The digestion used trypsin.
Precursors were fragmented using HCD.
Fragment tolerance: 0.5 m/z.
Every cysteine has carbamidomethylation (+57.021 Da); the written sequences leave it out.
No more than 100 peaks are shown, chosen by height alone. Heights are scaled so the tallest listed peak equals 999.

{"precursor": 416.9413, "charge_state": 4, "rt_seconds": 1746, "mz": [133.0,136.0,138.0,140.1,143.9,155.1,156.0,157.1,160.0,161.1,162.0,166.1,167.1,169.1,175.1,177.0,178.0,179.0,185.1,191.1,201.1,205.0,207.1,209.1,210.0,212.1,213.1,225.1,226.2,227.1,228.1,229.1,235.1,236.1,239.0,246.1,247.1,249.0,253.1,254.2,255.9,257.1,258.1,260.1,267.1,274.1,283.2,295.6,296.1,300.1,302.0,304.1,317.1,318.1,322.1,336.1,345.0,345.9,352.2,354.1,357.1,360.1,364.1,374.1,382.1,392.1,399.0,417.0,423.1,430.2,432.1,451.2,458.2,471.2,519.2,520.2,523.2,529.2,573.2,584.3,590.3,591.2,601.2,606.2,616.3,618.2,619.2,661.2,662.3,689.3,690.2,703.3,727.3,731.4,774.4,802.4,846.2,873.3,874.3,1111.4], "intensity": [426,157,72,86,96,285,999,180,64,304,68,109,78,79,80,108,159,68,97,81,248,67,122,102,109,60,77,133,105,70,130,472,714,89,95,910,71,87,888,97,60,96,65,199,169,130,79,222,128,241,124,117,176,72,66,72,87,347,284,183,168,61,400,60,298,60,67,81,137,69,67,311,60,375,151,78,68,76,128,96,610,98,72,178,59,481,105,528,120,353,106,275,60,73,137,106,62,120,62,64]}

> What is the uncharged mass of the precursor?
The expression (m/z − 1.00728) × 4 evaluates to 1663.736 Da.

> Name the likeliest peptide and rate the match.
CICRPGFAPSHEPH - very high, 99%

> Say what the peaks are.
133.0 → a1
138.0 → y1-H2O
156.0 → y1
235.1 → y2-H2O
246.1 → a2
253.1 → y2
260.1 → y4++
274.1 → b2
295.6 → b4++
352.2 → y6++
382.1 → y3
519.2 → y4
529.2 → y10-H2O++
573.2 → b4-NH3
590.3 → b4
591.2 → b4 isotope
606.2 → y5
616.3 → y11++
703.3 → y6
727.3 → b6-NH3
774.4 → y7
873.3 → b7-H2O